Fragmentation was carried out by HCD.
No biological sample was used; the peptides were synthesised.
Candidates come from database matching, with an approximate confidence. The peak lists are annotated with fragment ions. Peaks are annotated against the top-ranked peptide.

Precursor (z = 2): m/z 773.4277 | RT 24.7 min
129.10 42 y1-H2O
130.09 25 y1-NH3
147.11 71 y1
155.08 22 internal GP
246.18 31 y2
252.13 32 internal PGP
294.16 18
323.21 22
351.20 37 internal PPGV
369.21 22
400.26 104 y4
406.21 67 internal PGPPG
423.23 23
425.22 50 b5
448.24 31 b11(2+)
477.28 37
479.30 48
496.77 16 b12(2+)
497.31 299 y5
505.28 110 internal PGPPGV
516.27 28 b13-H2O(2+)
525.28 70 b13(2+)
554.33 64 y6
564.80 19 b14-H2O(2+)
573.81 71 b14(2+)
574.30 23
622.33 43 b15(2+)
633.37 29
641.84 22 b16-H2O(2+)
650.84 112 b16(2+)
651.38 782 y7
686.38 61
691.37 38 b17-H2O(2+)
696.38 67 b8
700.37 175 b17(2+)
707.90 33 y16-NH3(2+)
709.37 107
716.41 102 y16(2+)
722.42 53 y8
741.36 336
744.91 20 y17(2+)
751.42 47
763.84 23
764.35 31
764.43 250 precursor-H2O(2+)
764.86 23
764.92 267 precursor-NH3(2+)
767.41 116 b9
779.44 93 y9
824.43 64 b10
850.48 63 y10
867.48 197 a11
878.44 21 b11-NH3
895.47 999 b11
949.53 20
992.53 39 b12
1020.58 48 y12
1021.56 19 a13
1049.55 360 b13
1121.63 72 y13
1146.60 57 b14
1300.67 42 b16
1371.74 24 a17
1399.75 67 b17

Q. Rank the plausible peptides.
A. GGPGRTGLAGAPGPPGVK
Estimated confidence: very strong

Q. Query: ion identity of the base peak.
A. That's b11 at m/z 895.47, in other words the first 11 residues (GGPGRTGLAGA), charge 1+.

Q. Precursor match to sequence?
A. The calculated m/z is 773.4284, so the error is -1.0 ppm.

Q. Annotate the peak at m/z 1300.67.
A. The peak at m/z 1300.67 is b16: the first 16 residues (GGPGRTGLAGAPGPPG), charge 1+.

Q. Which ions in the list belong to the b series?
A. b5, b8, b9, b10, b11, b12, b13, b14, b15, b16 and b17.